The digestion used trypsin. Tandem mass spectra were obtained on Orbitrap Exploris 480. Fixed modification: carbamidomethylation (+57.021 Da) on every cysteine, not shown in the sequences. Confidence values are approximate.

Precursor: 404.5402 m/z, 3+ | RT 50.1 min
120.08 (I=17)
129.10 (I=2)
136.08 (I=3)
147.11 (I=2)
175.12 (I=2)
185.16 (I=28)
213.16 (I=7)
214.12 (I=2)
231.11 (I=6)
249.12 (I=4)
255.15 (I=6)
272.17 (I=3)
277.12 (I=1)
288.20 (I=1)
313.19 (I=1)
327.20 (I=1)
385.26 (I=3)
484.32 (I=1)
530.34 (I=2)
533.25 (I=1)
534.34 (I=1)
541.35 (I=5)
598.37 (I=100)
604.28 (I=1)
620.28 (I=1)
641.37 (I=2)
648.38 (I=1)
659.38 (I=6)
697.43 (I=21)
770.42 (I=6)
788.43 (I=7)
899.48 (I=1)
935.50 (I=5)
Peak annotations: 120.08 is imm(F), 129.10 is y1-H2O, 147.11 is y1, 249.12 is a2, 277.12 is b2, 530.34 is y4, 533.25 is b8^2, 641.37 is y5-H2O, 659.38 is y5, 770.42 is y6-H2O, 788.43 is y6
First choice: EFFEENLRK, 0.99
PTMs: none
Elemental formula: C55H82N14O17
Calculated mass: 1210.5982 Da
Bonds covered: 5 of 8
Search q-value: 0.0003
Observed mass: 1210.599 Da
Order not fixed by the main ion series: E1-F2, N6-R8